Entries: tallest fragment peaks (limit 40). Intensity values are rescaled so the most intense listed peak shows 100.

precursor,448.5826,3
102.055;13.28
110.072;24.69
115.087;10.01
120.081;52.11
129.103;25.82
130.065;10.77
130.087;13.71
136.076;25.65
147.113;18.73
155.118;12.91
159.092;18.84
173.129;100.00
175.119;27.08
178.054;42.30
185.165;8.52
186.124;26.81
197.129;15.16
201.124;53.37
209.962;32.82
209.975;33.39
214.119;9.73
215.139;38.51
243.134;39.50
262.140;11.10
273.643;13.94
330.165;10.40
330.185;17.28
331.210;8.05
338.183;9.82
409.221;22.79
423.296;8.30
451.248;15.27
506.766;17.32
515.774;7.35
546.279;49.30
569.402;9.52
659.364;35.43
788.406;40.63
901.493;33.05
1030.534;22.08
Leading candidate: LSLELEIHAYR
Certainty: 99%
Runners-up: -
Formula: C61H98N16O18
Theoretical neutral mass: 1342.7245 Da
Mass error: +1.1 ppm
Matched intensity: 63%
Bonds covered: 9 of 10
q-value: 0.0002
Observed mass: 1342.726 Da
Residues whose order the peaks leave open: L1-S2
Fragment ions: 175.119: y1, 338.183: y2, 409.221: y3, 546.279: y4, 273.643: y4(2+), 659.364: y5, 330.185: y5(2+), 788.406: y6, 901.493: y7, 451.248: y7(2+), 1030.534: y8, 515.774: y8(2+), 201.124: b2, 506.766: y8-18(2+), 173.129: a2, 215.139: internal-LE-28, 243.134: internal-LE, 330.165: internal-SLE, 102.055: imm E, 110.072: imm H, 136.076: imm Y

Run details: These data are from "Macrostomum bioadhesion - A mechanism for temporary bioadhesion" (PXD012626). The specimen is from Macrostomum lignano. For digestion, trypsin was used. Instrument: Q Exactive; fragmentation: HCD.